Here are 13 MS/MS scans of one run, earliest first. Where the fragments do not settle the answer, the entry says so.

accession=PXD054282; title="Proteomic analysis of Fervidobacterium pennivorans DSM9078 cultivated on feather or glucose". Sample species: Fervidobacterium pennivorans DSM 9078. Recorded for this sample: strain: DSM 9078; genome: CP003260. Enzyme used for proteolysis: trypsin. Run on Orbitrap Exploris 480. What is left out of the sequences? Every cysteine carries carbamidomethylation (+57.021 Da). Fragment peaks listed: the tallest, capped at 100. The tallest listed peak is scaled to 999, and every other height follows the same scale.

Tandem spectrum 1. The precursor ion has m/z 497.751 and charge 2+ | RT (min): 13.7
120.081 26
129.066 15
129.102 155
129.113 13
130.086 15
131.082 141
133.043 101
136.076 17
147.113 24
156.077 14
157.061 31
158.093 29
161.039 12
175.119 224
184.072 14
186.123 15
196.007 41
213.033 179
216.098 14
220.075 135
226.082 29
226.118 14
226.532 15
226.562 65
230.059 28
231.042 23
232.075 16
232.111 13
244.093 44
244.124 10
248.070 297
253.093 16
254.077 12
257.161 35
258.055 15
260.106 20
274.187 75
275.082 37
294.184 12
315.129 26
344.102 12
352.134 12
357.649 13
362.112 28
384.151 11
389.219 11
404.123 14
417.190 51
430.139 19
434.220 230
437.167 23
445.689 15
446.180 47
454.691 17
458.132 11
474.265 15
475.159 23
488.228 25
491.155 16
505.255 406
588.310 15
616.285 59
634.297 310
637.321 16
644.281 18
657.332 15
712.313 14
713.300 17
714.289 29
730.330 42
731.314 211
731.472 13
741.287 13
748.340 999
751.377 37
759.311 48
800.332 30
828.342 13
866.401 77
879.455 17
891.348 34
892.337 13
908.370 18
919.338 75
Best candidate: KDYNEAVR
Confidence: 90%
Bond coverage: 6 of 7
Source protein: LemA family protein (Ferpe_1970, H9UES5)
Location: 142-149
Fragment annotation:
y1	175.12
y7	866.40
y2	274.19
y6	751.38
y2-NH3	257.16
y1-NH3	158.09
immonium Y	136.08
y5	588.31
y4	474.27
b2-H2O	226.12
immonium R	129.11

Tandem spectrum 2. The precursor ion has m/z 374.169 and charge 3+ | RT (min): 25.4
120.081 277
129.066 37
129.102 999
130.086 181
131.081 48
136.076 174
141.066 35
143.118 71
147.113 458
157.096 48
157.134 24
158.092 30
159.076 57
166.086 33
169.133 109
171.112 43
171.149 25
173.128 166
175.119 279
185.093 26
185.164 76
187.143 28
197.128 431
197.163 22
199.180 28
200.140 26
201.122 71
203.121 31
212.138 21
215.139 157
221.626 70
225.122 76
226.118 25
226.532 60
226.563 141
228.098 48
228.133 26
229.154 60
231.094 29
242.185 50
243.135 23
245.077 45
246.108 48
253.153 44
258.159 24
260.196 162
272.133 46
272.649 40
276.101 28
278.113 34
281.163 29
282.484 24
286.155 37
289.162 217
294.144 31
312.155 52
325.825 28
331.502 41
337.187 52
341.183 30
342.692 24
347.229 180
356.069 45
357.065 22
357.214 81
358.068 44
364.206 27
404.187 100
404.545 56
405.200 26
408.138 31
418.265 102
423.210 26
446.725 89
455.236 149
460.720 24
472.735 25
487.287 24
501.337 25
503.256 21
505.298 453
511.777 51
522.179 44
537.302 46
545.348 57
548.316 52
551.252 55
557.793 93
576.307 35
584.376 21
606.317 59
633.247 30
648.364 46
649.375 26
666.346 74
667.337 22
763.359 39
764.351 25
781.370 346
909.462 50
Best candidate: M[Oxidation]KFM[Oxidation]FDNR
Confidence: 90%
Bond coverage: 5 of 7
Source protein: Adenosylhomocysteinase (Ferpe_0375, H9UAH2)
Location: 173-180
Fragment annotation:
y1	175.12
immonium F	120.08
y2	289.16
y3	404.19
y4	551.25
y7-CH4SO	909.46
y2-NH3	272.13
y1-NH3	158.09
b3-H2O	405.20
b3	423.21
b2-CH4SO	212.14

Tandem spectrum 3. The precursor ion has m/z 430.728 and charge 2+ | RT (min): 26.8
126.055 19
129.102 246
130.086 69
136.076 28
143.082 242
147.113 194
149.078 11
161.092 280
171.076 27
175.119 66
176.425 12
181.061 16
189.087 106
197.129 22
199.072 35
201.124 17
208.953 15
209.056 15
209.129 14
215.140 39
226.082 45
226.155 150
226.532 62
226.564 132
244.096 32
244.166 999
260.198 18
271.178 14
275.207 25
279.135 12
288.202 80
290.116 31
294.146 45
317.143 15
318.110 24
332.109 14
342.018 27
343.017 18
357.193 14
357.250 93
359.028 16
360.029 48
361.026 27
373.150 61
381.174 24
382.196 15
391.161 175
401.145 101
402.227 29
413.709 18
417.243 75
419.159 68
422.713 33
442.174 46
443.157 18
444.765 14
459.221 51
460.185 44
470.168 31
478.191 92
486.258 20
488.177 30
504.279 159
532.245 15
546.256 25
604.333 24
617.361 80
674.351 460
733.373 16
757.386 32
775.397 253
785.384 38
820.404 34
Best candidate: ENLSEIR
Confidence: 45%
Lower-ranked matches: ENISELR (confidence 45%)
Fragment annotation for the first candidate:
y4	504.28
y5	617.36
y2	288.20
y3	417.24
y1	175.12
b2-H2O	226.08
b2	244.10
y4-H2O	486.26
y2-NH3	271.18

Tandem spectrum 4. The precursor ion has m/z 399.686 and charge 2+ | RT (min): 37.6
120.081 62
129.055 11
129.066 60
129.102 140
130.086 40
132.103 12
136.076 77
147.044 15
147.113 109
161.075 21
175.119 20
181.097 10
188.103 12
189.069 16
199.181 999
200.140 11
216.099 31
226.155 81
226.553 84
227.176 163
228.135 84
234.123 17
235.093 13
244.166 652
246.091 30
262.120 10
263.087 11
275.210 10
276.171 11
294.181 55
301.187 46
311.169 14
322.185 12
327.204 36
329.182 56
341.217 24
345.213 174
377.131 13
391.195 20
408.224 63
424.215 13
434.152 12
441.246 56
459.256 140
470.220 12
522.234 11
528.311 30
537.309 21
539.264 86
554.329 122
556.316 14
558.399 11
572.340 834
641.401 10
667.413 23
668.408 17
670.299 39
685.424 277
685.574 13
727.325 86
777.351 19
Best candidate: AGMMNFK
Confidence: 90%
Bond coverage: 6 of 6
Source protein: Hydroxylamine reductase (hcp, H9UDV4)
Location: 91-97
Fragment annotation:
y1-H2O	129.10
y1	147.11
y6	727.33
y4	539.26
y3	408.22
immonium F	120.08
b2	129.07
y2	294.18
y1-NH3	130.09
y5	670.30
y3-NH3	391.20
y4-NH3	522.23
y2-H2O	276.17

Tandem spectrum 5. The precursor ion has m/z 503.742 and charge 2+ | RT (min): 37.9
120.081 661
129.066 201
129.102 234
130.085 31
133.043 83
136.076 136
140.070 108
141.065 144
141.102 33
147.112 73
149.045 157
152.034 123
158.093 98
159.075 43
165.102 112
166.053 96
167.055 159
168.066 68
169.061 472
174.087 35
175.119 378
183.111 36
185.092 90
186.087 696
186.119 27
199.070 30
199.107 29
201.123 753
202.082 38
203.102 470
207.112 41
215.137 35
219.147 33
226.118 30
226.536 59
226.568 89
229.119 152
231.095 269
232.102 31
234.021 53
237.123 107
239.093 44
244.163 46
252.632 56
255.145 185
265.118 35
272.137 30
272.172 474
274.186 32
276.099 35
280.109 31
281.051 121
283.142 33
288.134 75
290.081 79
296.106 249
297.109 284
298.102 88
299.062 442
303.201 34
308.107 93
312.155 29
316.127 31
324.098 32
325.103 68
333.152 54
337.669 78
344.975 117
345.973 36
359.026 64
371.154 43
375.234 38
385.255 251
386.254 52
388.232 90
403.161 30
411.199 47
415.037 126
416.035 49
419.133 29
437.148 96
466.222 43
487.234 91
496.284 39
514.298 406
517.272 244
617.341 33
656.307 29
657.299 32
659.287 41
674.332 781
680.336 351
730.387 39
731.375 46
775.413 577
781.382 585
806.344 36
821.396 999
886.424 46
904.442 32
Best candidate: GQFCEIPR
Confidence: 99%
Bond coverage: 6 of 7
Source protein: WxcM-like protein,NAD dependent epimerase/dehydratase family protein (Ferpe_0105, H9U9S4)
Location: 192-199
Fragment annotation:
y6	821.40
y5	674.33
b2	186.09
immonium F	120.08
y2	272.17
b2-NH3	169.06
y4	514.30
y1	175.12
y3	385.26
y2-NH3	255.15
a2	158.09
int(FCE)	437.15
immonium C(cam)	133.04
y5²⁺	337.67
b3	333.15
y6²⁺	411.20
y7-H2O²⁺	466.22
y4-H2O	496.28
y5-NH3	657.30
b3-NH3	316.13

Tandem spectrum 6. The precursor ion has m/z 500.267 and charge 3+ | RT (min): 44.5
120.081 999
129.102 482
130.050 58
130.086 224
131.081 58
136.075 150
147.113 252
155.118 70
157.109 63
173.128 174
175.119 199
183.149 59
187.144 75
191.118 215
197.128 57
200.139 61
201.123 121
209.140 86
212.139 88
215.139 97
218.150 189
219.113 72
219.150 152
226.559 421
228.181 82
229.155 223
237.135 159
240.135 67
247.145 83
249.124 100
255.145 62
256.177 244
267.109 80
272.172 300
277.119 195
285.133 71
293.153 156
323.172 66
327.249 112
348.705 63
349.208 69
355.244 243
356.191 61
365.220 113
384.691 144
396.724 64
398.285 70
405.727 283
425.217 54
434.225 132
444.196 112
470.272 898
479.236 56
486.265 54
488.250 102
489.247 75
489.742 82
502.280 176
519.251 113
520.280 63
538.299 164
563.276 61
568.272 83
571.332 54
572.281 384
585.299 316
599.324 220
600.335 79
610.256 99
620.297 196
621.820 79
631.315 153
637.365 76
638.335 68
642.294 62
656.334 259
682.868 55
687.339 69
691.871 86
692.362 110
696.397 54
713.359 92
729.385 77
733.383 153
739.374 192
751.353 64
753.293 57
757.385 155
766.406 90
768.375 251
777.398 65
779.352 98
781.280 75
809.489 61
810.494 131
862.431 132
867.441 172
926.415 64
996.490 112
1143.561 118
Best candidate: HVSTLVELTNTER
Confidence: 90%
Bond coverage: 8 of 12
Source protein: Galactose-1-phosphate uridylyltransferase (Ferpe_0845, H9UBR8)
Location: 214-226
Fragment annotation:
y1	175.12
y5	620.30
b5	538.30
b2	237.14
y6	733.38
y7	862.43
y4	519.25
b7	766.41
a2	209.14
b6	637.37
b5-H2O	520.28
y1-H2O	157.11
b4	425.22

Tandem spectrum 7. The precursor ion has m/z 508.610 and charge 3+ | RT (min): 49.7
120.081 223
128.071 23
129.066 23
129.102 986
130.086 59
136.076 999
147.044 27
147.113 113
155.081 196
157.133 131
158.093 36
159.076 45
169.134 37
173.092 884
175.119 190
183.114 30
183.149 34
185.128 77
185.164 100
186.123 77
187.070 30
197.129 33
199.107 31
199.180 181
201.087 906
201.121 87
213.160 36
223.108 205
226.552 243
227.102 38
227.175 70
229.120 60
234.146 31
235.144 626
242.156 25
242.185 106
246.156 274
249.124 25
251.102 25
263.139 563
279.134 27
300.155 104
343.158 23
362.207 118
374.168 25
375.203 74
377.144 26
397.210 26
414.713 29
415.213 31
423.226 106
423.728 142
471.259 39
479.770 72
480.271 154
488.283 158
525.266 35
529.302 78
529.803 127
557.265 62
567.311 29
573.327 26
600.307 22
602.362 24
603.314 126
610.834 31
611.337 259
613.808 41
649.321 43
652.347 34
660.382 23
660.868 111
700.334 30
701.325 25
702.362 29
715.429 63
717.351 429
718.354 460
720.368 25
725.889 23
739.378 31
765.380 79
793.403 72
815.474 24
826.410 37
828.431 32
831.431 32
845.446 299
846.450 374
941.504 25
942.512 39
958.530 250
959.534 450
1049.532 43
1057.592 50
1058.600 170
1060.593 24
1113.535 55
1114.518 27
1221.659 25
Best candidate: ILAIGTEAKEM[Oxidation]FGK
Confidence: 90%
Bond coverage: 5 of 13
Source protein: Cell shape-determining protein MreB (mreB, H9UD07)
Location: 41-54
Fragment annotation:
y1-H2O	129.10
immonium F	120.08
a2	199.18
y1	147.11
y2-H2O	186.12
b2	227.18
y10²⁺	557.27
y1-NH3	130.09
y10	1113.54
y12²⁺	649.32
y11²⁺	613.81
y7	826.41
y10-CH4SO²⁺	525.27
Probable second peptide in the scan: AEVYVLKNDLEAR (3+), giving y1 175.12, b2 201.09, y2 246.16, b3 300.16, y4 488.28, y6 717.35, y7 845.45, y8 958.53, y9 1057.59

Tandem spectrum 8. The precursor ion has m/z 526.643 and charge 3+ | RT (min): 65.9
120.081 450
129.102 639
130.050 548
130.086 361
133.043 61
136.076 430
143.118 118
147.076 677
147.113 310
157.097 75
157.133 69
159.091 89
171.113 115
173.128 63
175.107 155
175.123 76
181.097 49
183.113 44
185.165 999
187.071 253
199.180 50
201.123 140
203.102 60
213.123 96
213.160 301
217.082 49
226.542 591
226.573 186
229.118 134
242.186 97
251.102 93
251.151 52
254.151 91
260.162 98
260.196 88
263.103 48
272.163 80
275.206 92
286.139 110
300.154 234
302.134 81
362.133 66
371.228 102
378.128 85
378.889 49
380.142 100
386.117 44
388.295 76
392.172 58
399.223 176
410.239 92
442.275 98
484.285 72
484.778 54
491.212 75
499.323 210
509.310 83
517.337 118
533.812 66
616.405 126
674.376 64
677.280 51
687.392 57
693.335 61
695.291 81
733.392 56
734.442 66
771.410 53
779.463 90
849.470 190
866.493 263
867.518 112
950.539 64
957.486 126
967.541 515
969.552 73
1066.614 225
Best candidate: LVEGIVTSYVELKK
Confidence: 99%
Bond coverage: 11 of 13
Source protein: Cell division protein ZapB (Ferpe_1467, H9UDE3)
Location: 11-24
Fragment annotation:
a2	185.17
y1-H2O	129.10
y8	967.54
immonium Y	136.08
y1-NH3	130.09
y1	147.11
b2	213.16
y7	866.49
int(EGI)	300.15
y9	1066.61
y4-H2O	499.32
y7-NH3	849.47
b4	399.22
y5	616.41
y4	517.34
int(VEG)	286.14
a4	371.23
y2	275.21
y6	779.46
y3	388.30
y8²⁺	484.29
y9²⁺	533.81
y12-H2O²⁺	674.38

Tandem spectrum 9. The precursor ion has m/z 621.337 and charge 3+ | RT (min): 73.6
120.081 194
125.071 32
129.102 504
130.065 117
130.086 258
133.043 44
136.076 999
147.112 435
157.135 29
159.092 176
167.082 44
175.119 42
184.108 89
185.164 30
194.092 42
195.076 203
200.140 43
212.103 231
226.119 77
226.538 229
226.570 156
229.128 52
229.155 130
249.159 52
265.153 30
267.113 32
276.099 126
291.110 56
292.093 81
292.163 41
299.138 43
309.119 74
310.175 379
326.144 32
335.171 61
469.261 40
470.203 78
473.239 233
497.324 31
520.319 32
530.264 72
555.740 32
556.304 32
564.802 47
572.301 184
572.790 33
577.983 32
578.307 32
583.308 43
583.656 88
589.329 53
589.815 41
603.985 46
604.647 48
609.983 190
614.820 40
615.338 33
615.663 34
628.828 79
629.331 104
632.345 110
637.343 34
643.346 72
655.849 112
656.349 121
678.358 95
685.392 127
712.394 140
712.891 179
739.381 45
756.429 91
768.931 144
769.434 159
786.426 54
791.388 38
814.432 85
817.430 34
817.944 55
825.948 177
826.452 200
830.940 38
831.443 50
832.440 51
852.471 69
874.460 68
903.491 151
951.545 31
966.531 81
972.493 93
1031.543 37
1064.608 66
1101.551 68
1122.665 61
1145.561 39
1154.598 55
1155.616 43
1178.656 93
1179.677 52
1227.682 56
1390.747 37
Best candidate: NPNLIRPGWEIVYYK
Confidence: 99%
Bond coverage: 11 of 14
Source protein: 5'-nucleotidase/2',3'-cyclic phosphodiesterase-like hydrolase (Ferpe_1001, H9UC67)
Location: 569-583
Fragment annotation:
immonium Y	136.08
y1-H2O	129.10
y1	147.11
y2	310.18
y1-NH3	130.09
y3	473.24
b2	212.10
b2-NH3	195.08
y13²⁺ iso1	826.45
y4	572.30
y11²⁺ iso1	712.89
y13²⁺	825.95
immonium W	159.09
y12²⁺ iso1	769.43
y12²⁺	768.93
y11²⁺	712.39
y5	685.39
y10²⁺ iso1	656.35
y10²⁺	655.85
a2	184.11
y6	814.43
int(PGWE)	470.20
b3-NH3	309.12
y9	1154.60
b2-H2O	194.09
y2-H2O	292.16
b9-NH3	1031.54
parent-NH3³⁺	615.66
b11-NH3²⁺	637.34
y13-NH3²⁺	817.43
parent-H2O³⁺	615.34
b3	326.14

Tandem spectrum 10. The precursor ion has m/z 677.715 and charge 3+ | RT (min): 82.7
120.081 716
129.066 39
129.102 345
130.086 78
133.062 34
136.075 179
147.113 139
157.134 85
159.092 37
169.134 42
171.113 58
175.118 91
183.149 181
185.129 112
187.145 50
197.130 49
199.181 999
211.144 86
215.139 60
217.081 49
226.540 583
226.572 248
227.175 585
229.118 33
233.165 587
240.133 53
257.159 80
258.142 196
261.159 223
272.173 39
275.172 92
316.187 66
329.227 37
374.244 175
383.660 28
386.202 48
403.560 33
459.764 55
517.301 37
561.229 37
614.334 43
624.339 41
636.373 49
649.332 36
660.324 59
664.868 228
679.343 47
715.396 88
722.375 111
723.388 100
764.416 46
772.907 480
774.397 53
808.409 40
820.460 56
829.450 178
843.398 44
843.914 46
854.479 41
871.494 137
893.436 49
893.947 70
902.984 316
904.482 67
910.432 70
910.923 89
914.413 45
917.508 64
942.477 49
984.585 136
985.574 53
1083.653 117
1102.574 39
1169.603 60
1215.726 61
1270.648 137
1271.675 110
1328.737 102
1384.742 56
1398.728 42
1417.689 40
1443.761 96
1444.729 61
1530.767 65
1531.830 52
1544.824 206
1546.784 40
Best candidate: LIFITDGGMVIRPTLEQK
Confidence: 99%
Bond coverage: 12 of 17
Source protein: Phosphotransacetylase (Ferpe_2063, H9UF16)
Location: 131-148
Fragment annotation:
a2	199.18
immonium F	120.08
int(IF-CO)	233.17
b2	227.18
y14²⁺	772.91
y1-H2O	129.10
y16²⁺	902.98
y12²⁺	664.87
int(IF)	261.16
y14	1544.82
y2-NH3	258.14
y15²⁺	829.45
b3	374.24
y1	147.11
y7	871.49
y8	984.59
y9	1083.65
y12	1328.74
y13	1443.76
y2	275.17
y6	715.40
y2-H2O	257.16
y1-NH3	130.09
int(IT)	215.14
int(IT-CO)	187.15
int(IT-H2O)	197.13
int(TD)	217.08
y3-H2O	386.20
y7-NH3	854.48
y4	517.30

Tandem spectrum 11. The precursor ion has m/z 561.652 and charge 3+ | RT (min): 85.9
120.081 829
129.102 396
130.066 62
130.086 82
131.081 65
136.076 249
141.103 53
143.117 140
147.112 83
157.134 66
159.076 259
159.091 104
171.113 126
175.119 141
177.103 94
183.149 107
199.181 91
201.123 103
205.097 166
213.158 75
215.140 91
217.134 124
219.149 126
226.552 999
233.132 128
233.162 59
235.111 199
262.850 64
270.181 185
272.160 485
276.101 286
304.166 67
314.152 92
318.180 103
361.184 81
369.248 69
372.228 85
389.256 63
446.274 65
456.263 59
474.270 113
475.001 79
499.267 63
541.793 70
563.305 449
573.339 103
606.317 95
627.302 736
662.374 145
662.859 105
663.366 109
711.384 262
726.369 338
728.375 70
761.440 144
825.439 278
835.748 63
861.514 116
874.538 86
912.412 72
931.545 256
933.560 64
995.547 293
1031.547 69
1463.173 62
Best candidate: TGIIGFVGLVVPHM[Oxidation]AR
Confidence: 90%
Bond coverage: 7 of 15
Source protein: ABC-type Fe3+-siderophore transport system, permease component (Ferpe_0796, H9UBL9)
Location: 254-269
Fragment annotation:
immonium F	120.08
y5	627.30
b3	272.16
y5-CH4SO	563.31
y6	726.37
y9	995.55
y7	825.44
b2	159.08
y9-CH4SO	931.55
int(VGL)	270.18
y6-CH4SO	662.37
y7-CH4SO	761.44
y1	175.12
int(IGF)	318.18
y5²⁺	314.15
int(GFVG)	361.18
int(VGLV)	369.25
int(GFV)	304.17
a2	131.08

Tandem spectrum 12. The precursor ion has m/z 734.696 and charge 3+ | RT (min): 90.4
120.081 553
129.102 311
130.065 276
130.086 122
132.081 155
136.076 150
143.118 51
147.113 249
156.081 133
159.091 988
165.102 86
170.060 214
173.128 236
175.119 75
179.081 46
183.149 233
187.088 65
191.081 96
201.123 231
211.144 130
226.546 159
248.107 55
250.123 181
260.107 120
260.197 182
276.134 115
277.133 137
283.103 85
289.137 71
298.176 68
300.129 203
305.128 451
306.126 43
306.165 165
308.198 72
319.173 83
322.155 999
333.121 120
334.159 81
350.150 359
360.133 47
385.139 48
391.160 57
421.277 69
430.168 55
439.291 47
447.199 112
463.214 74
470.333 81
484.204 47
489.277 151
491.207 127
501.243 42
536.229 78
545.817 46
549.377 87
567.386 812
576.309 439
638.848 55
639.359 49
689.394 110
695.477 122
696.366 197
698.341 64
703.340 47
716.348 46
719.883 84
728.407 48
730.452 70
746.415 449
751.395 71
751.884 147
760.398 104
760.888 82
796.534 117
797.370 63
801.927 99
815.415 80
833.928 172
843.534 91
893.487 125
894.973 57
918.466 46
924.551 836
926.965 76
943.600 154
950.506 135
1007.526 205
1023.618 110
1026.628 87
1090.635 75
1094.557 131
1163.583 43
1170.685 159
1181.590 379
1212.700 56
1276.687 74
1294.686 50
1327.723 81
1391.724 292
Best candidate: WYWFQDGEM[Oxidation]FTKPPILK
Confidence: 99%
Bond coverage: 13 of 16
Source protein: Lipoprotein (Ferpe_0451, H9UAP8)
Location: 59-75
Fragment annotation:
a2	322.16
immonium W	159.09
y5	567.39
immonium F	120.08
b2	350.15
y1-H2O	129.10
y12	1391.72
y1	147.11
y12²⁺	696.37
y2	260.20
y14²⁺	833.93
y8	943.60
immonium Y	136.08
y13-NH3²⁺	751.88
y6	695.48
y1-NH3	130.09
y7	796.53
y13²⁺	760.40
y14-CH4SO²⁺	801.93
y9-CH4SO	1026.63
y4	470.33
y12-CH4SO	1327.72
b3	536.23
y15²⁺	926.97
y9	1090.64
y11	1276.69
int(PPI)	308.20
y13-H2O²⁺	751.40
int(PPIL)	421.28
y15-CH4SO²⁺	894.97
int(FQD)	391.16
y11-CH4SO	1212.70
y11²⁺	638.85
y9²⁺	545.82
y15-NH3²⁺	918.47

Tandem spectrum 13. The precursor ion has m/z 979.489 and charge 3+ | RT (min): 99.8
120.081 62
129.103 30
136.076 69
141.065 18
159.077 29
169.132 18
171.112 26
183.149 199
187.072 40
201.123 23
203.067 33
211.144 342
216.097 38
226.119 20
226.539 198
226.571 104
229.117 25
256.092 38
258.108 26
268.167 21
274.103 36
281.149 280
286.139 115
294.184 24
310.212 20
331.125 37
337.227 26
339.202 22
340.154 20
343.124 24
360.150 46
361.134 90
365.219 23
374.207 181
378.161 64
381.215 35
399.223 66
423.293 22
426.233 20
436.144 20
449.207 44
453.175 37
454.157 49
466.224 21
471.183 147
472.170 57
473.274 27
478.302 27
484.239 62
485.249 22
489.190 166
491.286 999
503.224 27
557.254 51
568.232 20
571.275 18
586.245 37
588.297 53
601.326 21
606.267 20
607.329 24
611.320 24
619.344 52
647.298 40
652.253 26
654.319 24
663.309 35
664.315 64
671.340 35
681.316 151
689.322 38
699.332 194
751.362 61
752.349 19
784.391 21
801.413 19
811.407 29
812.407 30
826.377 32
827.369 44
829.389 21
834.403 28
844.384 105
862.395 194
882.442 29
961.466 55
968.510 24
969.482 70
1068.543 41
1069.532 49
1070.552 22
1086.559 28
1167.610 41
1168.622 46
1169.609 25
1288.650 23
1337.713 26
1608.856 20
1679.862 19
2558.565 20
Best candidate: DAVIVDETADLDAAAEGIVVSAFGFQGQK
Confidence: 90%
Bond coverage: 12 of 28
Source protein: L-glutamate gamma-semialdehyde dehydrogenase (Ferpe_1995, H9UEV0)
Location: 299-327
Fragment annotation:
b3	286.14
y9	969.48
b4	399.22
immonium F	120.08
y11 iso1	1168.62
y11	1167.61
y10	1068.54
b2	187.07
b4-H2O	381.22
y7 iso1	812.41
y1-H2O	129.10
y8	882.44
a2	159.08
y7	811.41
y13	1337.71
y5	607.33
y9²⁺	485.25
y16	1608.86
y17	1679.86